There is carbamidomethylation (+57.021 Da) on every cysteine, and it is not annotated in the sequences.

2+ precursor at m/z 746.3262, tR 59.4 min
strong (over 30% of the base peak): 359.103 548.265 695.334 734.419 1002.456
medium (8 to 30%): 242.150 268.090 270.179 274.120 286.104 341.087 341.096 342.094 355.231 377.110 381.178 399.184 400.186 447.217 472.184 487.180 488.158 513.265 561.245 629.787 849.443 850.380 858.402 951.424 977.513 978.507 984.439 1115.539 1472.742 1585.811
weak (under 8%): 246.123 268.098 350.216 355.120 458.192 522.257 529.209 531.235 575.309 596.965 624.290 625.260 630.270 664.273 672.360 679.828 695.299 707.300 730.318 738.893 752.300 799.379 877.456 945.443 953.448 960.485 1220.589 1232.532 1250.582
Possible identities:
1. ESCIGSYFTNEGK (confidence 0.99)
PTMs: only the fixed ones
Elemental formula: C63H94N16O24S
Monoisotopic mass: 1490.6348 Da
Error: +2.1 ppm
Share of listed intensity explained: 42%
Backbone bonds with an ion: 7 of 12
Neutral mass: 1490.638 Da
Stretches of unproven order: E1-C3, N10-K13
Peaks accounted for: {"1002.46": "y9", "359.10": "b3-H2O", "695.33": "y6", "548.27": "y5", "984.44": "y9-H2O", "858.40": "y7", "1115.54": "y10", "377.11": "b3", "274.12": "int CI", "472.18": "b4-H2O", "447.22": "y4", "945.44": "y8", "529.21": "b5-H2O", "531.24": "y5-NH3"}

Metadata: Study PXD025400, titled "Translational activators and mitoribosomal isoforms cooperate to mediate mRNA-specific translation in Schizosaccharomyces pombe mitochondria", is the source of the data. Organism: Schizosaccharomyces pombe 927. The sample: material: mitochondria; extract: anti-cMyc immunoprecipitate. The peptides result from digestion with trypsin. Acquisition instrument: timsTOF Pro.